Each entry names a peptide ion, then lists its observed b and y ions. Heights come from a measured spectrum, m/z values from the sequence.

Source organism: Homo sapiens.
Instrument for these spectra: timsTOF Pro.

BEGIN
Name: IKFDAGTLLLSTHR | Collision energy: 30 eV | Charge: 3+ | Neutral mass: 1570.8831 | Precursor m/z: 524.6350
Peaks
363.716:8 y6(2+)
367.198:72 b7(2+)
389.255:51 b3
413.226:49 y3
500.258:100 y4
504.282:17 b4
575.319:18 b5
580.340:41 b11(2+)
613.342:75 y5
632.340:23 b6
726.426:48 y6
729.907:60 y13(2+)
733.388:28 b7
839.510:8 y7
846.472:20 b8
940.557:33 y8
997.579:56 y9
END

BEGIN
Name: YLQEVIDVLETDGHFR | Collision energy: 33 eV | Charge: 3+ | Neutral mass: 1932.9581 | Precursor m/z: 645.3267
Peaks
322.187:44 y2
366.675:28 y6(2+)
405.213:14 b3
459.246:39 y3
487.738:32 y8(2+)
516.268:100 y4
534.256:28 b4
537.272:47 y9(2+)
594.786:53 y10(2+)
631.295:38 y5
633.324:33 b5
651.328:15 y11(2+)
700.862:36 y12(2+)
732.342:36 y6
746.408:21 b6
765.383:36 y13(2+)
829.413:18 y14(2+)
861.385:61 y7
861.435:39 b7
960.504:17 b8
974.469:38 y8
1073.537:7 y9
1188.564:46 y10
1301.648:14 y11
END

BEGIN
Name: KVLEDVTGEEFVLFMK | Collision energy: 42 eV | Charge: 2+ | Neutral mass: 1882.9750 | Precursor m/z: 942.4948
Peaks
278.153:84 y2
341.255:100 b3
425.222:36 y3
470.297:26 b4
538.306:49 y4
585.324:55 b5
637.374:64 y5
684.393:66 b6
784.443:43 y6
785.440:35 b7
842.462:12 b8
913.485:35 y7
971.504:68 b9
1042.528:13 y8
1099.549:22 y9
1200.597:22 y10
1247.615:22 b11
1346.684:26 b12
1543.735:15 y13
1656.819:28 y14
END

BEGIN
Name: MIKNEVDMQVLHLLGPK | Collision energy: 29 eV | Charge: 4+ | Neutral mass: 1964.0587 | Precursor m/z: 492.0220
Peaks
244.166:22 y2
245.132:35 b2
301.187:59 y3
332.711:60 y6(2+)
389.253:85 y7(2+)
414.271:95 y4
438.787:53 y8(2+)
487.270:54 b4
502.816:46 y9(2+)
527.355:100 y5
568.336:42 y10(2+)
616.312:48 b5
625.850:85 y11(2+)
651.333:29 b11(2+)
664.414:99 y6
777.498:95 y7
796.927:39 y14(2+)
830.408:51 b7
860.974:49 y15(2+)
876.567:85 y8
1004.625:42 y9
1135.666:18 y10
1250.693:40 y11
END

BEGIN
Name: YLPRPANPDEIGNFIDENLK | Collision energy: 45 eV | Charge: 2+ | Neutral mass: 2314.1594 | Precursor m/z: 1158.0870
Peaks
374.240:44 y3
503.282:100 y4
530.309:24 b4
618.309:21 y5
731.393:31 y6
812.441:42 b7
END

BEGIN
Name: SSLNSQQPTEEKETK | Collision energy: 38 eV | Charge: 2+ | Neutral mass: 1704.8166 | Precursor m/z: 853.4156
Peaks
402.198:60 b4
505.298:59 y4
634.341:39 y5
745.348:30 b7
763.383:37 y6
864.431:100 y7
961.484:33 y8
1072.491:49 b10
1089.542:16 y9
1217.601:20 y10
1458.671:14 b13
END

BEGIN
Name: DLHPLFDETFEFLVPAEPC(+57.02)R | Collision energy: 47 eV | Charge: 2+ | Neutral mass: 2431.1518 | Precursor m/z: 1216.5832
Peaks
366.177:62 b3
432.202:52 y3
463.230:66 b4
576.314:34 b5
723.382:38 b6
729.335:71 y6
828.403:19 y7
941.487:16 y8
1215.568:66 b10
1217.598:100 y10
1344.611:25 b11
END

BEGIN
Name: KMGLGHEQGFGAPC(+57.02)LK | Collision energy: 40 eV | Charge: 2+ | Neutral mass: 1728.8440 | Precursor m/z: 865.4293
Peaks
420.228:30 y3
487.270:10 b5
517.280:100 y4
624.329:28 b6
645.339:16 y6
753.371:40 b7
792.407:16 y7
849.429:15 y8
881.430:17 b8
938.451:16 b9
977.487:7 y9
1085.520:7 b10
1106.530:26 y10
1142.541:17 b11
1213.578:8 b12
1243.589:15 y11
1300.610:41 y12
1310.631:7 b13
END

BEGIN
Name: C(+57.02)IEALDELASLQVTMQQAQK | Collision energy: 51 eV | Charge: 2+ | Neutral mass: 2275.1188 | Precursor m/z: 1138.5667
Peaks
274.122:38 b2
346.208:32 y3
403.165:57 b3
474.202:100 b4
474.267:39 y4
587.286:10 b5
602.326:40 y5
702.313:49 b6
733.366:71 y6
831.355:64 b7
834.414:79 y7
933.482:76 y8
944.439:38 b8
1015.477:30 b9
1061.541:27 y9
1102.509:11 b10
1174.625:10 y10
1215.593:10 b11
1261.657:20 y11
1332.694:11 y12
1343.651:29 b12
1445.778:25 y13
1543.767:20 b14
1689.848:24 y15
END

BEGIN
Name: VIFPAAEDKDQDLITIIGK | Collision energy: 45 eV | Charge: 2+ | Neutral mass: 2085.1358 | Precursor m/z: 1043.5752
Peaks
317.218:72 y3
360.228:57 b3
430.302:45 y4
457.281:11 b4
528.318:36 b5
531.350:100 y5
599.355:57 b6
644.434:14 y6
728.398:54 b7
757.518:26 y7
843.425:24 b8
872.545:52 y8
971.520:69 b9
1000.604:33 y9
1086.547:63 b10
1115.631:48 y10
1329.632:24 b12
1629.869:24 y15
END

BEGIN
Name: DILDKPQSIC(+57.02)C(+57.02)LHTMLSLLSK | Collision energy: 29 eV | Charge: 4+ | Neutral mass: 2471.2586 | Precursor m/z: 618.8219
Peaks
234.145:100 y2
347.229:30 y3
460.313:30 y4
515.292:11 y9(2+)
547.345:11 y5
731.864:45 y12(2+)
788.406:41 y13(2+)
791.470:24 y7
831.922:12 y14(2+)
892.517:12 y8
895.952:64 y15(2+)
897.468:11 b8
944.478:36 y16(2+)
1006.984:11 b17(2+)
1029.576:48 y9
1066.039:53 y18(2+)
END